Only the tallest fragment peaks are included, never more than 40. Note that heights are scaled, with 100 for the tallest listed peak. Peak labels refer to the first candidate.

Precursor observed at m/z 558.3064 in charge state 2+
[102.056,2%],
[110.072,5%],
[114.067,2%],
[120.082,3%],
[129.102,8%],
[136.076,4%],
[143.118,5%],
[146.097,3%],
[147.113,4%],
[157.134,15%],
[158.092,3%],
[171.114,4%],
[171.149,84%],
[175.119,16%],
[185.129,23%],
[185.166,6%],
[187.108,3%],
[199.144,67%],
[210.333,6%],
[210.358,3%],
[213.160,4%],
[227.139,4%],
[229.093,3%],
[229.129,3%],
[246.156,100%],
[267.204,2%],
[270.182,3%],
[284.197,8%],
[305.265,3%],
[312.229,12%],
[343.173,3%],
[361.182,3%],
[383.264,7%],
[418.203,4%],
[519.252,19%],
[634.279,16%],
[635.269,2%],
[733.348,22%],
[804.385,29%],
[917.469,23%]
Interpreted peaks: [(143.118, "AV-CO internal"), (157.134, "IA-CO internal"), (158.092, "y1-NH3"), (171.114, "AV internal"), (171.149, "a2"), (175.119, "y1"), (185.129, "IA internal"), (185.166, "VI-CO internal"), (199.144, "b2"), (213.160, "VI internal"), (229.129, "y2-NH3"), (246.156, "y2"), (284.197, "VIA internal"), (312.229, "b3"), (343.173, "y3-H2O"), (361.182, "y3"), (383.264, "b4"), (418.203, "y4"), (519.252, "y5"), (634.279, "y6"), (733.348, "y7"), (804.385, "y8"), (917.469, "y9")]
Shortlist:
1. VVIAVDTGN(+0.98)AR - 99%
Monoisotopic mass: 1114.5982 Da | Explained intensity: 89% | Source protein: Probable cytosol aminopeptidase (pepA, Q0K7F5) | Location: 175-185 | Order not shown by the fragments: none

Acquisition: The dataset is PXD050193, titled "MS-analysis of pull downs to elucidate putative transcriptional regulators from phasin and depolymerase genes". The sample derives from Cupriavidus necator H16. Sample conditions: strain: Re2058/pCB113 (derived from H16); material: promoter pull-down eluate from crude protein extract; medium: mineral salts medium with canola oil and urea; treatment: promoter DNA pull-down. The proteins were cleaved with trypsin. The data come from Q Exactive HF. Note that fragments of known charge are reported as if singly charged.